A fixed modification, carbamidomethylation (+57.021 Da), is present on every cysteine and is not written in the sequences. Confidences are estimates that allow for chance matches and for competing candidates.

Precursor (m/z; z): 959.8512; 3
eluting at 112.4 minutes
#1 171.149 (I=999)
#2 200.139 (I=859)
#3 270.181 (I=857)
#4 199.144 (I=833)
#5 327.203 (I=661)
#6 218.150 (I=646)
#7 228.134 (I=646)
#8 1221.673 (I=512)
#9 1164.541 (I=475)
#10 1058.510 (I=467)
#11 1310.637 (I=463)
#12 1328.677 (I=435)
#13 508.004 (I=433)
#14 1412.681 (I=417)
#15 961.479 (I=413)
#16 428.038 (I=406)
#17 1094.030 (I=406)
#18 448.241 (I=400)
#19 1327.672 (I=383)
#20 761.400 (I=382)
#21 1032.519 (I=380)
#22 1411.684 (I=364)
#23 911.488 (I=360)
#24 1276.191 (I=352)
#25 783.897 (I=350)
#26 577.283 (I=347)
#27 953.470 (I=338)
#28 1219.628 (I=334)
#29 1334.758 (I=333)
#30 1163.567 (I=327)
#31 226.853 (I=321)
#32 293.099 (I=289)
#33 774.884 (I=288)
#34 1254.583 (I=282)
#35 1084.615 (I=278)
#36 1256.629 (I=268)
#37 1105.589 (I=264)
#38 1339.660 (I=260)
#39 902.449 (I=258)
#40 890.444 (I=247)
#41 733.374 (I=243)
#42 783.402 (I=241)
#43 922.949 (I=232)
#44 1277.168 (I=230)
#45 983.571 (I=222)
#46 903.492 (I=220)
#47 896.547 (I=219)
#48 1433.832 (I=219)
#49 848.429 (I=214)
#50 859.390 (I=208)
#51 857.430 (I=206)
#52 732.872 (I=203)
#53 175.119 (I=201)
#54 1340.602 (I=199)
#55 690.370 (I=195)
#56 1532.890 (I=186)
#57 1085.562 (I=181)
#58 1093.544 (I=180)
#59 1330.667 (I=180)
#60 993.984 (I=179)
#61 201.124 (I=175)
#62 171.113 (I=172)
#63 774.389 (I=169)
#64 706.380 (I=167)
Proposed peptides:
1. NLVLDIDYNDAVVVIHTSPGAAQLIAR, 90%
Modified residues: none; Molecular formula: C128H209N35O40; Monoisotopic mass: 2876.5396 Da; Precursor mass error: -2.7 ppm; Share of listed intensity explained: 31%; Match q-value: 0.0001; Protein match: Arginine repressor (argR, P0A6D1); Residues: 84-110; Neutral mass: 2876.532 Da
What each peak is:
#1 171.149 (I=999) <?>
#2 200.139 (I=859) <a2>
#3 270.181 (I=857) <int. AVV>
#4 199.144 (I=833) <?>
#5 327.203 (I=661) <b3>
#6 218.150 (I=646) <?>
#7 228.134 (I=646) <b2>
#8 1221.673 (I=512) <y12>
#9 1164.541 (I=475) <?>
#10 1058.510 (I=467) <?>
#11 1310.637 (I=463) <?>
#12 1328.677 (I=435) <b12-18 13C>
#13 508.004 (I=433) <?>
#14 1412.681 (I=417) <?>
#15 961.479 (I=413) <?>
#16 428.038 (I=406) <?>
#17 1094.030 (I=406) <?>
#18 448.241 (I=400) <?>
#19 1327.672 (I=383) <b12-18>
#20 761.400 (I=382) <?>
#21 1032.519 (I=380) <?>
#22 1411.684 (I=364) <?>
#23 911.488 (I=360) <?>
#24 1276.191 (I=352) <y24^2>
#25 783.897 (I=350) <?>
#26 577.283 (I=347) <?>
#27 953.470 (I=338) <?>
#28 1219.628 (I=334) <y23^2>
#29 1334.758 (I=333) <y13>
#30 1163.567 (I=327) <?>
#31 226.853 (I=321) <?>
#32 293.099 (I=289) <?>
#33 774.884 (I=288) <?>
#34 1254.583 (I=282) <?>
#35 1084.615 (I=278) <y11>
#36 1256.629 (I=268) <?>
#37 1105.589 (I=264) <y21^2>
#38 1339.660 (I=260) <?>
#39 902.449 (I=258) <?>
#40 890.444 (I=247) <?>
#41 733.374 (I=243) <?>
#42 783.402 (I=241) <?>
#43 922.949 (I=232) <?>
#44 1277.168 (I=230) <?>
#45 983.571 (I=222) <y10>
#46 903.492 (I=220) <?>
#47 896.547 (I=219) <y9>
#48 1433.832 (I=219) <y14>
#49 848.429 (I=214) <?>
#50 859.390 (I=208) <?>
#51 857.430 (I=206) <?>
#52 732.872 (I=203) <?>
#53 175.119 (I=201) <y1>
#54 1340.602 (I=199) <?>
#55 690.370 (I=195) <?>
#56 1532.890 (I=186) <y15>
#57 1085.562 (I=181) <?>
#58 1093.544 (I=180) <?>
#59 1330.667 (I=180) <?>
#60 993.984 (I=179) <?>
#61 201.124 (I=175) <?>
#62 171.113 (I=172) <?>
#63 774.389 (I=169) <?>
#64 706.380 (I=167) <?>

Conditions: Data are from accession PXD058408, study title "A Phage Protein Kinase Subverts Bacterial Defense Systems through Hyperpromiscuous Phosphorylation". In terms of species, the sample is from Escherichia coli. Recorded for this sample: material: cells. Proteins were proteolysed with trypsin. Frag. method: HCD.